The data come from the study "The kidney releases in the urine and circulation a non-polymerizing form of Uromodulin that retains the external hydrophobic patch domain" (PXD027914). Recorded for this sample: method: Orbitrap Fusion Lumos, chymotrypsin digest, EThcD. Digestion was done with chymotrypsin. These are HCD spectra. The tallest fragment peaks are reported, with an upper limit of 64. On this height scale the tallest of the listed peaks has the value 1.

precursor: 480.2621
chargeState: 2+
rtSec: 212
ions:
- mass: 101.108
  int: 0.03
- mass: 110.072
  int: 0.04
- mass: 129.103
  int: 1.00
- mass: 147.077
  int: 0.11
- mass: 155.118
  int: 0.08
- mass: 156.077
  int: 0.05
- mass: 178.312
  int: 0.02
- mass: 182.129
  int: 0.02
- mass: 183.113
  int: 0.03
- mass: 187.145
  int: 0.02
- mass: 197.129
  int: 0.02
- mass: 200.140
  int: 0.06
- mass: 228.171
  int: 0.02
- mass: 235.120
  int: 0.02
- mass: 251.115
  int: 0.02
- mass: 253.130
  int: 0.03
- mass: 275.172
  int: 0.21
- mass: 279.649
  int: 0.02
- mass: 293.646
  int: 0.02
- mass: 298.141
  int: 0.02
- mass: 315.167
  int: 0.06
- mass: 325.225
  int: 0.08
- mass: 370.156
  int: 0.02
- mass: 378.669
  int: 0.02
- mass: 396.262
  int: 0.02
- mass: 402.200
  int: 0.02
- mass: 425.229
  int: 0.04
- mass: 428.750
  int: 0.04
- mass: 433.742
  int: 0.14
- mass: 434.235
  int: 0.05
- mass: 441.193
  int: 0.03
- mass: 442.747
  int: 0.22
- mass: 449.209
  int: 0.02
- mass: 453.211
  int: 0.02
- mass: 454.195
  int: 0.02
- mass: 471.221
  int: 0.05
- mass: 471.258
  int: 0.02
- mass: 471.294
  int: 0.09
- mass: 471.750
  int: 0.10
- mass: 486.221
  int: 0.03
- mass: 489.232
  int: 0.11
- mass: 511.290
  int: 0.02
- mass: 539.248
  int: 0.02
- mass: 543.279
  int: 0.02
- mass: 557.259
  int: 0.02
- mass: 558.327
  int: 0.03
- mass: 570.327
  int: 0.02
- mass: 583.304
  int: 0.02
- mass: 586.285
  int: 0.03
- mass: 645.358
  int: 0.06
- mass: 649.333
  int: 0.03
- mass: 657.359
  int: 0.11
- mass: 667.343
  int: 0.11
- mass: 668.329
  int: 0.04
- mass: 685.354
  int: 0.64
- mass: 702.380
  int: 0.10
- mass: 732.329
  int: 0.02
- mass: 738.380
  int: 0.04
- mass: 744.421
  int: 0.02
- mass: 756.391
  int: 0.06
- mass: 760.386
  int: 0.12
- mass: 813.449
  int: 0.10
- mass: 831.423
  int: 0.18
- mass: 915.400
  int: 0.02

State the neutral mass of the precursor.
From (m/z − 1.00728) × 2 we get 958.510 Da.

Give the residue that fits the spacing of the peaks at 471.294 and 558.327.
The residue matching the gap of 87.033 is serine (S), residue mass 87.032.

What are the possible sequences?
KADSSPVKAG (secure, 99%)

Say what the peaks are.
b7+ 685.354
b9++ 442.747
y3+ 275.172
y9+ 831.423
b9-H2O++ 433.742
y8+ 760.386
b7-H2O+ 667.343
y2+ 147.077
a7+ 657.359
b5+ 489.232
b8+ 813.449
precursor-NH3++ 471.750
y5+ 471.294
int(PVK) 325.225
y7+ 645.358
b3+ 315.167
b2+ 200.140
b9-NH3++ 434.235
b5-H2O+ 471.221
b7-NH3+ 668.329
b6+ 586.285
b2-NH3+ 183.113
y6+ 558.327
a1+ 101.108
int(PV) 197.129
int(PVKA) 396.262
precursor-H2O++ 471.258
b4+ 402.200
int(VK) 228.171
b2-H2O+ 182.129
b3-NH3+ 298.141
b6++ 293.646

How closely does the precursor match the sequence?
Error in ppm: +1.3 (calculated m/z 480.2615).

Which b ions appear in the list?
b2, b3, b4, b5, b6, b7, b8 and b9.

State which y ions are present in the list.
y2, y3, y5, y6, y7, y8 and y9.